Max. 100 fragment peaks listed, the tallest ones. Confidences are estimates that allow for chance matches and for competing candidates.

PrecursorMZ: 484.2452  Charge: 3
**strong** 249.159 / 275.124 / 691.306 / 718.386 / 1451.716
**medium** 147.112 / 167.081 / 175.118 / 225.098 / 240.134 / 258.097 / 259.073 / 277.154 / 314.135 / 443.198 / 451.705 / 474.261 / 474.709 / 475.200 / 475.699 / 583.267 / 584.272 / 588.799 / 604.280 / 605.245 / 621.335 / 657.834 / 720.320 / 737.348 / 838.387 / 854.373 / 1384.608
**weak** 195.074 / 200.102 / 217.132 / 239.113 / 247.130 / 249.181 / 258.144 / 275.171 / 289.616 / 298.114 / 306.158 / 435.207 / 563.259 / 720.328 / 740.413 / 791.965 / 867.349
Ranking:
- HHSGGEKPFQAQK: 99%
Mods: none
Chemical formula: C63H95N21O19
Calculated monoisotopic mass: 1449.7113 Da
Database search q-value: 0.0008
Protein: Ribonucleases P/MRP protein subunit POP1 (POP1, Q99575)
Location: 34-46
Protein's organism: Homo sapiens
Residues whose order the peaks leave open: S3-E6, Q10-A11
Fragment matches:
- 147.112: y(1)
- 247.130: a(2)
- 258.144: y(2)-NH3
- 275.124: b(2)
- 275.171: y(2)
- 474.261: y(4)
- 588.799: y(11)++
- 605.245: b(6)
- 621.335: y(5)
- 718.386: y(6)

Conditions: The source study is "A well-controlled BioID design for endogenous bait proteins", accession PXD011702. Derived from Homo sapiens. Experimental condition: strain: HCT116; material: cells; treatment: doxorubicin and biotin; dose: doxorubicin 1 µM; biotin 50 µM; time: 24 h; medium: McCoy's 5A with dialyzed FBS; extract: streptavidin enrichment of biotinylated proteins. Protease for the digest: trypsin. Instrument: Q Exactive. Fragment m/z values are singly charged equivalents where a charge could be assigned, and as recorded otherwise.